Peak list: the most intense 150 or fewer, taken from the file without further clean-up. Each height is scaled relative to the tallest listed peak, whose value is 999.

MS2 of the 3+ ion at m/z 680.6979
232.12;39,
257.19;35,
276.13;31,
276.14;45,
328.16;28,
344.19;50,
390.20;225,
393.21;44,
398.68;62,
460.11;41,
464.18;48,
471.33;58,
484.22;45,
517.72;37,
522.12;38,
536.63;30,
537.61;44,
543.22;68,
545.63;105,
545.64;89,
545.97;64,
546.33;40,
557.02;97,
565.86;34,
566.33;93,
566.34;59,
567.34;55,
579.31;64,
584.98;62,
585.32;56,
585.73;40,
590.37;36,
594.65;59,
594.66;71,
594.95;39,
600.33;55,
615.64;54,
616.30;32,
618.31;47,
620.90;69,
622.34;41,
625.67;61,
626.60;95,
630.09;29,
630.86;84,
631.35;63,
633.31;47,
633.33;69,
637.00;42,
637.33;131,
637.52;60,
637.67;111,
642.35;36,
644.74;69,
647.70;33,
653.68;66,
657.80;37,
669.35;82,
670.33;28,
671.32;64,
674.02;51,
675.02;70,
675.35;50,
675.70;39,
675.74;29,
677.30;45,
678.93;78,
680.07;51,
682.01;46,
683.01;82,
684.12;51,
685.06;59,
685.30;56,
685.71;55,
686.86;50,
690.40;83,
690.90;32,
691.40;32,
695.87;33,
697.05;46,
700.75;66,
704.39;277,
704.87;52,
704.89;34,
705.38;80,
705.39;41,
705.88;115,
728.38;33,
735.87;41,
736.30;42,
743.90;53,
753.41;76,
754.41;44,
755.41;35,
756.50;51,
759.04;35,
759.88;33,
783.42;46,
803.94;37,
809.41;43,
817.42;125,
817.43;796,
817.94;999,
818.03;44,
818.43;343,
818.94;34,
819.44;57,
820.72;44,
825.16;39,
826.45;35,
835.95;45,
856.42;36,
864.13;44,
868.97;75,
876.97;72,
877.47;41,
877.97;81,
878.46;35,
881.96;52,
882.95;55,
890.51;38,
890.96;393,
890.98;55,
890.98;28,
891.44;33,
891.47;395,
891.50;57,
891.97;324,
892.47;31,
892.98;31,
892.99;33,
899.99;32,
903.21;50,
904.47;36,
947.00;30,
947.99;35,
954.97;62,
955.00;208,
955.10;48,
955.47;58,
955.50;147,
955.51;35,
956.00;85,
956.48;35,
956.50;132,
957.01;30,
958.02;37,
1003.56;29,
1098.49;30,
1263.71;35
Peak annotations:
| m/z | ion |
|---|---|
| 257.19 | b2 |
| 390.20 | y3-NH3 |
| 471.33 | b4 |
| 566.33 | b10^2+ |
| 616.30 | y5-NH3 |
| 622.34 | b11-NH3^2+ |
| 630.86 | b11^2+ |
| 633.33 | y5 |
| 675.02 | p-NH3^3+ |
| 695.87 | b12-NH3^2+ |
| 704.39 | b12^2+ |
| 704.89 | b12^2+ isotope |
| 705.39 | b12^2+ 2nd isotope |
| 743.90 | b13-H2O^2+ |
| 817.43 | b14^2+ |
| 817.94 | b14^2+ isotope |
| 818.43 | b14^2+ 2nd isotope |
| 818.94 | b14^2+ 3rd isotope |
| 881.96 | b15-H2O^2+ |
| 890.96 | b15^2+ |
| 891.44 | y7-H2O |
| 947.99 | y16-NH3^2+ |
| 955.00 | b16^2+ |
| 955.50 | b16^2+ isotope |
| 956.00 | b16^2+ 2nd isotope |
| 956.50 | b16^2+ 3rd isotope |
Peptide: KKLTGKDVNFEFPEFQL (prob. 90%)
Calculated mass: 2039.0728 Da
Explained intensity: 38%
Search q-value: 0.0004
Source protein: Small ribosomal subunit protein eS7 (Rps7, P62082)
Protein positions: 178-194
Species: Mus musculus
Precursor neutral mass: 2039.072 Da
Stretches of unproven order: L3-T4, G5-F10, P13-E14

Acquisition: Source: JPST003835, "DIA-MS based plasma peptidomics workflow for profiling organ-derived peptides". In terms of species, the sample is from Mus musculus. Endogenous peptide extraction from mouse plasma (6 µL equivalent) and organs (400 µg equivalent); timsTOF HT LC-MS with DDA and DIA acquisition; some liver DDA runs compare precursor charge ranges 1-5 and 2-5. Sample details: material: liver; extract: endogenous peptide extract. The peptides were not produced by a protease digestion step. The data come from timsTOF HT.